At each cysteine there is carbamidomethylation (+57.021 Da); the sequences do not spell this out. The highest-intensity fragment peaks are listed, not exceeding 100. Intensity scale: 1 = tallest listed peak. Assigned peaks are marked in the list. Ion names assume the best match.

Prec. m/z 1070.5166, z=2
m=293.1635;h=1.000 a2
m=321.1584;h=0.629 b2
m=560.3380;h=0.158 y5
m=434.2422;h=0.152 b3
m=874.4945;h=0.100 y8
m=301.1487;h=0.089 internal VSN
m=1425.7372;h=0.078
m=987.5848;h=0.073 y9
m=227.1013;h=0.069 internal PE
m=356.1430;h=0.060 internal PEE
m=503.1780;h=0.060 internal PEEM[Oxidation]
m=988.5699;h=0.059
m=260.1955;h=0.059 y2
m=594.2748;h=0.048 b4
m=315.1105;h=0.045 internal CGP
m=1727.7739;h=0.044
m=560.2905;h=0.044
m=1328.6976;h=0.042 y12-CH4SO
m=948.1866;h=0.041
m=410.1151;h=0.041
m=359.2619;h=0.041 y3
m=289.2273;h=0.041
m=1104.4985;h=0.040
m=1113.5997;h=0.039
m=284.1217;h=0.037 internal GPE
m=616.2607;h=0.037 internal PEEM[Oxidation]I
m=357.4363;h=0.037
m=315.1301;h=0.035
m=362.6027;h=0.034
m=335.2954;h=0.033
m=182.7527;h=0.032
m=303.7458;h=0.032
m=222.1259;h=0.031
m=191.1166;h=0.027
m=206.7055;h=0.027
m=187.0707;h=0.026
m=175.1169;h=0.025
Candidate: [Delta:H(2)C(2)]-FFLCGPEEM[Oxidation]INTVSNVLK (confidence 40%)

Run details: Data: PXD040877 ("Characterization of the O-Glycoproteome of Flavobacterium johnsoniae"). The specimen is from Flavobacterium johnsoniae UW101. The sample: strain: UW101; material: soluble fraction; extract: SDS-PAGE gel bands, trypsin digest. The protease here was trypsin. Acquisition was done on Orbitrap Fusion Lumos.